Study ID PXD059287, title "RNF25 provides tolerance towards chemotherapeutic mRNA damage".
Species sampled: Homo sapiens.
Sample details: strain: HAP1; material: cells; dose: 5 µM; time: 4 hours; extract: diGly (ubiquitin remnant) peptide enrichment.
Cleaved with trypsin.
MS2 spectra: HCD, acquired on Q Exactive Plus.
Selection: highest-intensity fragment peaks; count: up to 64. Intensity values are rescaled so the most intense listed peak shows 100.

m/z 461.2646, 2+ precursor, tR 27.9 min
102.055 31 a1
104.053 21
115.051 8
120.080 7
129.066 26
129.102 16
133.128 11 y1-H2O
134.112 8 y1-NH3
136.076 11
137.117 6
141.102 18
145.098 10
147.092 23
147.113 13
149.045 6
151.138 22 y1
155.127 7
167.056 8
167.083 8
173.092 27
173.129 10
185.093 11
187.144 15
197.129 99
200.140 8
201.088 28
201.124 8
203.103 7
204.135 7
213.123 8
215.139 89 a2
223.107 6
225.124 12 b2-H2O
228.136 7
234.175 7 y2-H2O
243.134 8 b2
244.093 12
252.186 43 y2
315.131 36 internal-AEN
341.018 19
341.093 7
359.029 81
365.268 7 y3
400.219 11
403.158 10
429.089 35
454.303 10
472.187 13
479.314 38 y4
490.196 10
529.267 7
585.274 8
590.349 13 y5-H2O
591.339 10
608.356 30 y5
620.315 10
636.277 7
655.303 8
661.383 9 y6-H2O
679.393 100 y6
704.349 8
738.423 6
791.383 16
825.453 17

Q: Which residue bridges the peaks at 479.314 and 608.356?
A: The observed gap, 129.042, agrees with the residue mass of glutamate (E), 129.043.

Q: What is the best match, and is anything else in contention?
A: EIAENITK[Label:2H(4)] [firm, 99%]